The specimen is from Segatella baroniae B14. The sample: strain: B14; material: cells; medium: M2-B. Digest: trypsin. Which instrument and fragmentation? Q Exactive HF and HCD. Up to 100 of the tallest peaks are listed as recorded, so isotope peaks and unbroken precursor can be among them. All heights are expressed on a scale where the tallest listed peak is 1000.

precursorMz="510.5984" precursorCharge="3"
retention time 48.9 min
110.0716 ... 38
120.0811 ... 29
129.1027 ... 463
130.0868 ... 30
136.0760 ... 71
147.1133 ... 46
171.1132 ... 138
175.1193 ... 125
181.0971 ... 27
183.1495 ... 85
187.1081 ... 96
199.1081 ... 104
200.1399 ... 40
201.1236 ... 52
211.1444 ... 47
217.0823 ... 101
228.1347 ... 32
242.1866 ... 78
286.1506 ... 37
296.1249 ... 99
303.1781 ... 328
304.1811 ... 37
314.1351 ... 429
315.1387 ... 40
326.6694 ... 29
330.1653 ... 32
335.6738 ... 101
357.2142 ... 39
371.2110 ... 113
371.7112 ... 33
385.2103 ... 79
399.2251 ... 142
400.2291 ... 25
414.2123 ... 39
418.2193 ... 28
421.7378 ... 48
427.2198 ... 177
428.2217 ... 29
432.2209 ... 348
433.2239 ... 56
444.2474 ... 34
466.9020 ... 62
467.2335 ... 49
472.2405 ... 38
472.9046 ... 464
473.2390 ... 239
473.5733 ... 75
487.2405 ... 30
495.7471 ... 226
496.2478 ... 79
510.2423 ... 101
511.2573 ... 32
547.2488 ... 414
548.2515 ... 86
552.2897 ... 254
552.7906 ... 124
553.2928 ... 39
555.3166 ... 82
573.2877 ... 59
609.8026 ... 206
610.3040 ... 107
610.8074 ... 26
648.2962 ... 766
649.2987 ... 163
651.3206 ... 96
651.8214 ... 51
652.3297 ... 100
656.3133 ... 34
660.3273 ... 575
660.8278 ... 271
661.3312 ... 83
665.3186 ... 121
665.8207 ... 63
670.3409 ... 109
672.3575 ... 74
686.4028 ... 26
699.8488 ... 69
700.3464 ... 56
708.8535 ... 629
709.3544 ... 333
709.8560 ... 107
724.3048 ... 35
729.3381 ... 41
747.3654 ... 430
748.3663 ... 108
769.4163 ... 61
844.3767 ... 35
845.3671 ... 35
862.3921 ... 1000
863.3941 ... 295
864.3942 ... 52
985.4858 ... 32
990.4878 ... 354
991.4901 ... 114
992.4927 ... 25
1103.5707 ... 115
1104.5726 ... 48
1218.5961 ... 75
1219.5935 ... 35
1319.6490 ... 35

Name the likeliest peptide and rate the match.
IPTDLKDVTDEQR, 0.99

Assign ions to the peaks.
175.1193 = y1; 303.1781 = y2; 432.2209 = y3; 547.2488 = y4; 648.2962 = y5; 747.3654 = y6; 862.3921 = y7; 990.4878 = y8; 495.7471 = y8^2; 1103.5707 = y9; 552.2897 = y9^2; 1218.5961 = y10; 609.8026 = y10^2; 1319.6490 = y11; 660.3273 = y11^2; 708.8535 = y12^2; 472.9046 = y12^3; 211.1444 = b2; 427.2198 = b4; 286.1506 = y2-NH3; 414.2123 = y3-H2O; 844.3767 = y7-H2O; 845.3671 = y7-NH3; 651.3206 = y11-H2O^2; 699.8488 = y12-H2O^2; 183.1495 = a2; 399.2251 = a4; 171.1132 = PT-CO internal; 181.0971 = PT-H2O internal; 199.1081 = PT internal; 201.1236 = VT internal; 217.0823 = TD internal; 242.1866 = LK internal; 296.1249 = PTD-H2O internal; 314.1351 = PTD internal; 330.1653 = TDL internal; 357.2142 = DLK internal; 444.2474 = KDVT internal; 472.2405 = DLKD internal; 555.3166 = PTDLK internal; 670.3409 = PTDLKD internal; 304.1811 = y2+i; 315.1387 = PTD internal+i; 400.2291 = a4+i; 428.2217 = b4+i; 433.2239 = y3+i; 473.2390 = y12^3+i; 473.5733 = y12^3+2i; 496.2478 = y8^2+i; 548.2515 = y4+i; 552.7906 = y9^2+i; 553.2928 = y9^2+2i; 610.3040 = y10^2+i; 610.8074 = y10^2+2i; 649.2987 = y5+i; 651.8214 = y11-H2O^2+i; 660.8278 = y11^2+i; 661.3312 = y11^2+2i; 700.3464 = y12-H2O^2+i; 709.3544 = y12^2+i; 709.8560 = y12^2+2i; 748.3663 = y6+i; 863.3941 = y7+i; 864.3942 = y7+2i; 991.4901 = y8+i; 992.4927 = y8+2i; 1104.5726 = y9+i; 1219.5935 = y10+i